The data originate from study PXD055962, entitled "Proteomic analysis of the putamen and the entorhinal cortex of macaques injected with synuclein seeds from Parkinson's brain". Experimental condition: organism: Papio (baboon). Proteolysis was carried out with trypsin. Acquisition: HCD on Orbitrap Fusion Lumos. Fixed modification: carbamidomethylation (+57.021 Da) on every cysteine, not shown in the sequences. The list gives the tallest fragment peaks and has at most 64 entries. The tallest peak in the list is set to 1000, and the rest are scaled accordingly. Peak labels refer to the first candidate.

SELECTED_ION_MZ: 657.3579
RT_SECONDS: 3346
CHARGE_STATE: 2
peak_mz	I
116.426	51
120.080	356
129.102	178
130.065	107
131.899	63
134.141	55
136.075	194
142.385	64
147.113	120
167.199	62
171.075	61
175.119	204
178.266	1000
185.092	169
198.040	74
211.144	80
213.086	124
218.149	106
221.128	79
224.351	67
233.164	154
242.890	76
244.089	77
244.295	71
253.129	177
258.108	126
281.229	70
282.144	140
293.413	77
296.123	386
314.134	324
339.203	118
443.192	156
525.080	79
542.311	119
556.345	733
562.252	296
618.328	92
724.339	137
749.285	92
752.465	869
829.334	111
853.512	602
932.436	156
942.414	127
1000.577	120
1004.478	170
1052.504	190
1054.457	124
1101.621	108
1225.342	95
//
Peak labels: 120.080 [immonium F], 129.102 [y1-18], 147.113 [y1], 185.092 [a2], 211.144 [int(PI)], 213.086 [b2], 218.149 [y2], 296.123 [b3-18], 314.134 [b3], 339.203 [int(PIQ)], 443.192 [b4-18], 542.311 [y10-18^2+], 556.345 [y5], 562.252 [b5], 752.465 [y7], 853.512 [y8], 1000.577 [y9], 1101.621 [y10]
ID: DPTFTPVPIQAK
Estimated confidence: secure, 99%
Formula: C61H96N14O18 | Monoisotopic mass: 1312.7027 Da | Precursor error: -1.1 ppm | Residues the ladder does not order: D1-P2, P6-V7, P8-Q10